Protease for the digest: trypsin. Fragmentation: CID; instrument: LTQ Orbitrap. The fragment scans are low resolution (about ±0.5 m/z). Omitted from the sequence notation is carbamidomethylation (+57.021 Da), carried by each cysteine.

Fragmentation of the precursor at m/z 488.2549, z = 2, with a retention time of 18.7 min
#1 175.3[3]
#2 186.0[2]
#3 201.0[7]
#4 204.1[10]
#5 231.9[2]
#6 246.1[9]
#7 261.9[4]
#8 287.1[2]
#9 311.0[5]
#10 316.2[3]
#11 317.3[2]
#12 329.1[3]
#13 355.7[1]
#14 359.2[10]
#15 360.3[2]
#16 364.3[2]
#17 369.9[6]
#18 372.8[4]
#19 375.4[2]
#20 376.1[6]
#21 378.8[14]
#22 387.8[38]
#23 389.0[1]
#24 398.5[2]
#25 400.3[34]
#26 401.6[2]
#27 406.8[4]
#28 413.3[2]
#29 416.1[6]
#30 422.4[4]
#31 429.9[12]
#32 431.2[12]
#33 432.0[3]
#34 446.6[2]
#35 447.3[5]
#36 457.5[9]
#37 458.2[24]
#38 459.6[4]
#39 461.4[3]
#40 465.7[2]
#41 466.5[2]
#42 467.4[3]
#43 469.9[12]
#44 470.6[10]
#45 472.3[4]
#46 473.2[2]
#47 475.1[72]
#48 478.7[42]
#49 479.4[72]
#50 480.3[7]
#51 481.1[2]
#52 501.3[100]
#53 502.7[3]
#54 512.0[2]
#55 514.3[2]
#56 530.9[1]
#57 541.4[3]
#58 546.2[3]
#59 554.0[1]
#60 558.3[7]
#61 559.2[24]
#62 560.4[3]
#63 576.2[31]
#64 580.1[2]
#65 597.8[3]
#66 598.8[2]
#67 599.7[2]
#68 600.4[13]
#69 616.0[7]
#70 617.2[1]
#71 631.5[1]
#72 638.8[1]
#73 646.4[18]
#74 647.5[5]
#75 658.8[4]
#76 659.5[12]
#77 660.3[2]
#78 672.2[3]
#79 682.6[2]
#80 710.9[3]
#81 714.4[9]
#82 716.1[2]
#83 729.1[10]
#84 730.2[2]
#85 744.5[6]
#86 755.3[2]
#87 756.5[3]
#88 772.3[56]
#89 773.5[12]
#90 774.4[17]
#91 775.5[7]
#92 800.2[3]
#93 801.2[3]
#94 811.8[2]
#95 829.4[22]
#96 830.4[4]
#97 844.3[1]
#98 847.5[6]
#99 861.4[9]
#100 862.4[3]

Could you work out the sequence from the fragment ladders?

The precursor is at m/z 488.2549, its charge is 2+, and its neutral mass is 974.495 Da.

y ions read from the C-terminal end; the starting point is water plus a proton (19.018):
y ion 400.3: +381.3 = unidentified residues
y ion 501.3: +101.0 = T
y ion 600.4: +99.1 = V
y ion 714.4: +114.0 = N
y ion 861.4: +147.0 = F
Beyond the last y ion, up to the whole peptide (MH+): 114.1 = tentatively N, or G + G

b ions read from the N-terminal end; the starting point is a proton (1.007):
b ion 376.1: +375.1 = unidentified residues
b ion 576.2: +200.1 = maybe A + E, or L/I + S, or T + V; order not shown
b ion 744.5: +168.3 = maybe A + P; order not shown
How far from the last b ion to MH+ minus water? 213.0 = maybe G + R, or N + V; order not shown

Sequence with mass gaps: [114.1]FNVT[168.3][213.0].

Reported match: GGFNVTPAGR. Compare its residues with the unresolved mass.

- GG: calculated 114.043, observed 114.1
- PA: calculated 168.090, observed 168.3
- GR: calculated 213.123, observed 213.0
Its calculated mass is 974.493 Da, and the precursor gives 974.495.

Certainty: near certain, 99%
Identified fragments:
m/z 359.2: b4-NH3
m/z 360.3: b4-NH3 iso1
m/z 376.1: b4
m/z 400.3: y4
m/z 458.2: b5-NH3
m/z 479.4: precursor-H2O^2
m/z 501.3: y5
m/z 558.3: b6-H2O
m/z 559.2: b6-NH3
m/z 576.2: b6
m/z 600.4: y6
m/z 714.4: y7
m/z 744.5: b8
m/z 861.4: y8
m/z 862.4: y8 iso1